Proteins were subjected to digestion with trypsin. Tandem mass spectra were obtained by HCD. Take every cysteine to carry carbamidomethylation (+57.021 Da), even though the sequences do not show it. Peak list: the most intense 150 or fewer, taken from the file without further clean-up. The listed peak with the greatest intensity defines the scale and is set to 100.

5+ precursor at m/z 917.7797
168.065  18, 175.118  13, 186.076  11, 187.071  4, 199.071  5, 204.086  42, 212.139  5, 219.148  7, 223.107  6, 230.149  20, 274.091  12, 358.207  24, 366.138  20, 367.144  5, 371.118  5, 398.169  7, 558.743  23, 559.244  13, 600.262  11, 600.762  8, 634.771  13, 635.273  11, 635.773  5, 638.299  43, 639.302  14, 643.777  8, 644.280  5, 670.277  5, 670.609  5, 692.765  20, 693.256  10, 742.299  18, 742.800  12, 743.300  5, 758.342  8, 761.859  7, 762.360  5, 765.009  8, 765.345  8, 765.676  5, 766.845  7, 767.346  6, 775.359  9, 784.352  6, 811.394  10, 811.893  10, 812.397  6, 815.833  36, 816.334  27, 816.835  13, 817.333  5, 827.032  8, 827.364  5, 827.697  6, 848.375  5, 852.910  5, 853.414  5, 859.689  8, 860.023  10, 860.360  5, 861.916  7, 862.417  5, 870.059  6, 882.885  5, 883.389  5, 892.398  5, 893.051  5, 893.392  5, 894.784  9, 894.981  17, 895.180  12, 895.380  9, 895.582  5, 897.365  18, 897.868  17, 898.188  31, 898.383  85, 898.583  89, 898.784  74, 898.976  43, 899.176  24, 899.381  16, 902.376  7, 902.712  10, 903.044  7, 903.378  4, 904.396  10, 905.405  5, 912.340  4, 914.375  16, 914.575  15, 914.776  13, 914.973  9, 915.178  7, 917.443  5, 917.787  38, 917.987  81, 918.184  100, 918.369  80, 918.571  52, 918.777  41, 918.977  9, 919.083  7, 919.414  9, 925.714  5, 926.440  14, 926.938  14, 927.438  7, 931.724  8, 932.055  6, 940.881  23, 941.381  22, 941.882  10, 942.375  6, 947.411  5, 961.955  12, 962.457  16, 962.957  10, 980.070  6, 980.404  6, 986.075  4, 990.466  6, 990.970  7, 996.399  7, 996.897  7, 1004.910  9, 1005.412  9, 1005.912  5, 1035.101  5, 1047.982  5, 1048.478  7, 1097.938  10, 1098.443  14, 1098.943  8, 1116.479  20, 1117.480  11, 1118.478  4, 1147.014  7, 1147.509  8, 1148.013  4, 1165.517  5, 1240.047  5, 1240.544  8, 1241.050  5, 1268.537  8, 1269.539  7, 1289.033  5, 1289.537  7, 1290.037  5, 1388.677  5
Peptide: TKQPQENTTHVEEVTEAGDS[+79.9663]EGEQSYFVST[+79.9663]PDEHPGGHDR
Certainty: 95%
Chemical formula: C184H276N54O80P2 | Explained intensity: 57% | Bonds covered: 21 of 39 | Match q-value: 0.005 | Residues whose order the peaks leave open: T1-K2, P4-E13, S20-E21, G22-E23, S29-T30, P31-D32, P35-D39
Interpreted peaks:
- y1+, 175.118
- EG internal, 187.071
- b2-H2O+, 212.139
- b2+, 230.149
- b3+, 358.207
- SYF internal, 398.169
- y10++, 558.743
- y10++ M+1, 559.244
- y11-H3PO4++, 600.262
- y11-H3PO4++ M+1, 600.762
- y6+, 638.299
- y6+ M+1, 639.302
- y12-H3PO4++, 643.777
- y12-H3PO4++ M+1, 644.280
- y17+++, 670.277
- y17+++ M+1, 670.609
- y12++, 692.765
- y13++, 742.299
- y13++ M+1, 742.800
- y13++ M+2, 743.300
- b13++, 761.859
- b13++ M+1, 762.360
- y14-H3PO4++, 766.845
- y14-H3PO4++ M+1, 767.346
- y7+, 775.359
- b14++, 811.394
- b14++ M+1, 811.893
- b14++ M+2, 812.397
- y14++, 815.833
- y14++ M+1, 816.334
- y14++ M+2, 816.835
- y14++ M+3, 817.333
- y15-H3PO4++, 848.375
- b15-H2O++, 852.910
- b15-H2O++ M+1, 853.414
- b23+++, 859.689
- b23+++ M+1, 860.023
- b23+++ M+2, 860.360
- b15++, 861.916
- b15++ M+1, 862.417
- y15++, 897.365
- y15++ M+1, 897.868
- precursor-H3PO4^5, 898.188
- precursor-H3PO4^5 M+1, 898.383
- precursor-H3PO4^5 M+2, 898.583
- precursor-H3PO4^5 M+3, 898.784
- b24+++, 902.376
- b24+++ M+1, 902.712
- b24+++ M+2, 903.044
- b24+++ M+3, 903.378
- y8+, 904.396
- y8+ M+1, 905.405
- precursor-NH3^5, 914.375
- precursor-NH3^5 M+1, 914.575
- precursor-NH3^5 M+2, 914.776
- precursor-NH3^5 M+3, 914.973
- b16++, 926.440
- b16++ M+1, 926.938
- b16++ M+2, 927.438
- y16++, 940.881
- y16++ M+1, 941.381
- y16++ M+2, 941.882
- b17++, 961.955
- b17++ M+1, 962.457
- b17++ M+2, 962.957
- b18++, 990.466
- b18++ M+1, 990.970
- y17-NH3++, 996.399
- y17-NH3++ M+1, 996.897
- y17++, 1004.910
- y17++ M+1, 1005.412
- y17++ M+2, 1005.912
- b19++, 1047.982
- b19++ M+1, 1048.478
- y19++, 1097.938
- y19++ M+1, 1098.443
- y19++ M+2, 1098.943
- y10+, 1116.479
- y10+ M+1, 1117.480
- y10+ M+2, 1118.478
- b21-H3PO4++, 1147.014
- b21-H3PO4++ M+1, 1147.509
- b21-H3PO4++ M+2, 1148.013
- b23-H3PO4++, 1240.047
- b23-H3PO4++ M+1, 1240.544
- b23-H3PO4++ M+2, 1241.050
- b23++, 1289.033
- b23++ M+1, 1289.537
- b23++ M+2, 1290.037